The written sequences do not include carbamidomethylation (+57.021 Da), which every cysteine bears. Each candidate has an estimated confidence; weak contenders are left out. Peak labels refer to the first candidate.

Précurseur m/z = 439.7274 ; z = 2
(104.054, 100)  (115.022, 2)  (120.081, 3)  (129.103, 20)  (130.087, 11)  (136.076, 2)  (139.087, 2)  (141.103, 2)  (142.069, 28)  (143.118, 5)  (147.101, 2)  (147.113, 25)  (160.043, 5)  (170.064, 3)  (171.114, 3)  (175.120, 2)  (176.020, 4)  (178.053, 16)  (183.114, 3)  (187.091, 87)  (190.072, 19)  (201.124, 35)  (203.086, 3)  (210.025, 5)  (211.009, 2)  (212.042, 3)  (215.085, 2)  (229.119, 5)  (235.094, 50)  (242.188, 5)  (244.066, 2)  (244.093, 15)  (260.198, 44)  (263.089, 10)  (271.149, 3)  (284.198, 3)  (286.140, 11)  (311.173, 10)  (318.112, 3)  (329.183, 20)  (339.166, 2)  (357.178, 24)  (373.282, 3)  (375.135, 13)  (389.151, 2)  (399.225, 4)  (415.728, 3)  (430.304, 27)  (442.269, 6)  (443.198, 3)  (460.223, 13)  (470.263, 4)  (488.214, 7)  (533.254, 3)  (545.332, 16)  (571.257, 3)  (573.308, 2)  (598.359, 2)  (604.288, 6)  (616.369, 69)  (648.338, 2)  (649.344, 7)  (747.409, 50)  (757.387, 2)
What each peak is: imm. M = 104.05, y1-H2O = 129.10, y1-NH3 = 130.09, a2 = 143.12, y1 = 147.11, b2 = 171.11, internal EGM = 318.11, a4 = 329.18, b4-H2O = 339.17, b4 = 357.18, a5 = 460.22, b5 = 488.21
Best match: GIEGMIMK
How sure: tentative
Observed mass: 877.440 Da

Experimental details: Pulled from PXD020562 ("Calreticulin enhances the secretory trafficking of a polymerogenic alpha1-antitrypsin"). Species sampled: Homo sapiens. The sample: strain: Huh7.5; material: hepatoma cells; treatment: transfected with eYFP-ATZ; extract: GFP-Trap pull-down of eYFP-ATZ. The proteins had been digested by trypsin. The fragments were produced by HCD.